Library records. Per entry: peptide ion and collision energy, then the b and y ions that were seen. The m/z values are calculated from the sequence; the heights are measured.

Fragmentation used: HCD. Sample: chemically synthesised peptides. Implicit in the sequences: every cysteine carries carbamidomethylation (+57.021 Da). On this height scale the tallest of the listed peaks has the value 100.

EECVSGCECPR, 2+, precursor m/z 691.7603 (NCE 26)
259.09 6% b2
272.17 13% y2
419.12 16% b3
432.20 10% y3
433.17 1% y7++
482.70 1% y8++
518.19 5% b4
561.24 7% y4
562.72 20% y9++
605.22 2% b5
627.24 1% y10++
721.28 8% y5
778.30 41% y6
865.33 100% y7
964.40 20% y8
1124.43 10% y9

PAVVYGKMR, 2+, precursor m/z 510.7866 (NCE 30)
169.10 100% b2
175.12 13% y1
268.17 75% b3
306.16 3% y2
327.67 5% y5++
367.23 23% b4
377.21 8% y6++
426.74 23% y7++
434.25 5% y3
462.26 17% y8++
491.28 36% y4
530.30 4% b5
654.34 89% y5
753.41 82% y6
852.48 62% y7
923.51 34% y8

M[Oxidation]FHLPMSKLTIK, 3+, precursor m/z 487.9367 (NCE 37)
147.11 86% y1
260.20 30% y2
273.13 3% b4++
295.11 21% b2
301.72 4% y5++
321.66 10% b5++
345.23 7% y6++
361.24 45% y3
410.75 2% y7++
432.17 100% b3
459.28 31% y8++
474.33 56% y4
515.82 6% y9++
545.25 90% b4
551.28 2% b9++
584.35 2% y10++
601.81 2% b10++
602.42 20% y5
642.31 6% b5
658.35 19% b11++
689.46 59% y6
773.35 8% b6
820.50 18% y7
860.38 6% b7
917.55 42% y8
1030.63 5% y9

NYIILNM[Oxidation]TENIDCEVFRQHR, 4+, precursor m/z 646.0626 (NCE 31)
175.12 16% y1
278.11 51% b2
391.20 46% b3
421.74 2% y6++
440.24 3% y3
486.26 2% y7++
504.28 14% b4
566.28 42% y8++
617.37 5% b5
617.61 7% y14+++
623.79 53% y9++
655.63 3% y15+++
680.33 33% y10++
693.32 5% y16+++
731.41 6% b6
737.35 100% y11++
801.88 47% y12++
852.40 61% y13++
925.92 14% y14++
982.94 18% y15++
1039.48 15% y16++

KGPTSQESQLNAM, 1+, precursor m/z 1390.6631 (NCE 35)
384.22 12% b4
448.22 4% y4
599.31 46% b6
728.36 92% b7
815.39 57% b8
920.41 5% y8
943.45 100% b9
1007.45 5% y9
1056.53 89% b10
1170.57 55% b11
1205.55 10% y11
1241.61 39% b12
1262.57 15% y12

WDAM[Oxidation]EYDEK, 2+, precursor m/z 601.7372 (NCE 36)
147.11 50% y1
276.16 100% y2
302.11 41% b2
373.15 17% b3
391.18 63% y3
520.19 5% b4
554.25 70% y4
649.23 1% b5
683.29 48% y5
830.32 21% y6
901.36 37% y7
1016.39 41% y8